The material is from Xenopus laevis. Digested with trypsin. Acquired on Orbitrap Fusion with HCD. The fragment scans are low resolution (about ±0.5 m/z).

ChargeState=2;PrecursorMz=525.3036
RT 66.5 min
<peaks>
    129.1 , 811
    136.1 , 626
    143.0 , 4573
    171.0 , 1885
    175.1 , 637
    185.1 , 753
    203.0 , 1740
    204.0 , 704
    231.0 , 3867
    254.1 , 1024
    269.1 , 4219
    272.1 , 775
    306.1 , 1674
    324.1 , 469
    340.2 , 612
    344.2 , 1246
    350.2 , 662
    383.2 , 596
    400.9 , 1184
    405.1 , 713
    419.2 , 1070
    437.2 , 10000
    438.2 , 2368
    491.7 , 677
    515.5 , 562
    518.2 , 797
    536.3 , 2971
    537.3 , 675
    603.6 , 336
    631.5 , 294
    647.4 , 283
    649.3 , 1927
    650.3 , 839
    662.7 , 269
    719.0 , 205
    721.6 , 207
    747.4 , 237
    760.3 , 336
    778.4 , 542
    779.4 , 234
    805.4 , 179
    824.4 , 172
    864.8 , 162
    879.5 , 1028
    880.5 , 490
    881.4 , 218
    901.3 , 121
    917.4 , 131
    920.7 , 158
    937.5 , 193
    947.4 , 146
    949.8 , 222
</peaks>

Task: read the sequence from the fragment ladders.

Precursor neutral mass is 1048.593 Da (m/z 525.3036, charge state 2+).

From a start of water plus a proton (19.018), the y ions read from the C-terminal end:
y2 269.1: +250.1 = tentatively C + F, or C + M(+15.99), or H + L/I, or S + Y, order unknown
y3 340.2: +71.1 = A
y4 437.2: +97.0 = P
y5 536.3: +99.1 = V
y6 649.3: +113.0 = L/I
y7 778.4: +129.1 = E
y8 879.5: +101.1 = T
Interval from the last y ion to the full peptide (MH+): 170.1 = tentatively A + V, or G + L/I, order unknown

Take a proton (1.007) as the start and read the b series from the N-terminus:
b2 171.0: +170.0 = tentatively A + V, or G + L/I, order unknown
b3 272.1: +101.1 = T

These steps get as far as <gap 170.0>TELVPA<gap 250.1>, leaving the gaps open. Any L could be I.

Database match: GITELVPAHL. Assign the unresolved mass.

170.0: GI, 170.106 by calculation
250.1: HL, 250.143 by calculation
Total: 1048.592 Da calculated, 1048.593 Da from the precursor.

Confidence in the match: very high, 99%
Peaks accounted for: {"437.2": "y4", "143.0": "a2", "269.1": "y2", "536.3": "y5", "438.2": "y4 iso1", "649.3": "y6", "171.0": "b2", "419.2": "y4-H2O", "879.5": "y8", "254.1": "b3-H2O", "650.3": "y6 iso1", "518.2": "y5-H2O", "272.1": "b3", "537.3": "y5 iso1", "340.2": "y3", "383.2": "b4-H2O", "778.4": "y7", "880.5": "y8 iso1", "760.3": "y7-H2O", "779.4": "y7 iso1"}